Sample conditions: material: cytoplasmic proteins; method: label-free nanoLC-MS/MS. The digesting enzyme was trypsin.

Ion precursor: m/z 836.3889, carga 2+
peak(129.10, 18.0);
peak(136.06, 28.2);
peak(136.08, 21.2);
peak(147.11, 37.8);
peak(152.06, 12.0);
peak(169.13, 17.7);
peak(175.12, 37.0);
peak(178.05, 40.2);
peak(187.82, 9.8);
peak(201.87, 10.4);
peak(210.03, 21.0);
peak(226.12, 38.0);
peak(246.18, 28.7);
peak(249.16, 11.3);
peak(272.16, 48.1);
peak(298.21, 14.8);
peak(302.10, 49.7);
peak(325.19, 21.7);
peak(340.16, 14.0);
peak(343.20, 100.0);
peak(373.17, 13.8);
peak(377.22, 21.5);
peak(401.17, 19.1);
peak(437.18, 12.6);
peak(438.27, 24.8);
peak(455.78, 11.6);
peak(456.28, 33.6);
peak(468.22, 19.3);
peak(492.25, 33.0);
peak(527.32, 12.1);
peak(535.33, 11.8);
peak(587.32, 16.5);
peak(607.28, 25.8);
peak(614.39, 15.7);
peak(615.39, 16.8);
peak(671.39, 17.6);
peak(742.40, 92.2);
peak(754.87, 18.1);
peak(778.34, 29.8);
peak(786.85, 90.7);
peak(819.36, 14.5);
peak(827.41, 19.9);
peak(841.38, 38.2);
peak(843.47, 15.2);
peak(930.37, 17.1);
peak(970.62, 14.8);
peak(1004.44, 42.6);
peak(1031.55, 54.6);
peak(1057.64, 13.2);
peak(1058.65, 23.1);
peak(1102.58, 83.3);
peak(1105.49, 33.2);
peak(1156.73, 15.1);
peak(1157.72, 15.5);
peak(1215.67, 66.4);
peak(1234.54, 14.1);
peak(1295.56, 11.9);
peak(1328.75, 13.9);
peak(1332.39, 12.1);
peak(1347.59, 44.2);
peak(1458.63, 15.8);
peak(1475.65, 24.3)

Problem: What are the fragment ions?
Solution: 147.11 [y(1) +K]; 246.18 [y(2) +V]; 377.22 [y(3) +M]; 492.25 [y(4) +D]; 607.28 [y(5) +D]; 841.38 [y(7) +SF]; 1004.44 [y(8) +Y]; 1105.49 [y(9) +T]; 1347.59 [y(11) +NQ]; 1475.65 [y(12) +Q]; 786.85 [y(13)²⁺ +P]; 325.19 [b(3) +VPQ]; 1295.56 [b(11)]; 129.10 [y(1)-H2O]; 1458.63 [y(12)-NH3]; 778.34 [y(13)-NH3²⁺]; 169.13 [a(2)]; 340.16 [internal PQN]; 468.22 [internal PQNQ]; 136.08 [immonium Y]

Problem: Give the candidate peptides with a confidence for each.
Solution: VPQNQTYSFDDMVK (confidence 99%)
Further peaks fit a co-eluting peptide: SALAILATSTPNEVKR, 2+, precursor 835.98. Ions: 175.12 [y(1)]; 272.16 [b(3)]; 343.20 [b(4)]; 843.47 [y(7)]; 1031.55 [y(9)]; 1102.58 [y(10)]; 1215.67 [y(11)]; 1328.75 [y(12)]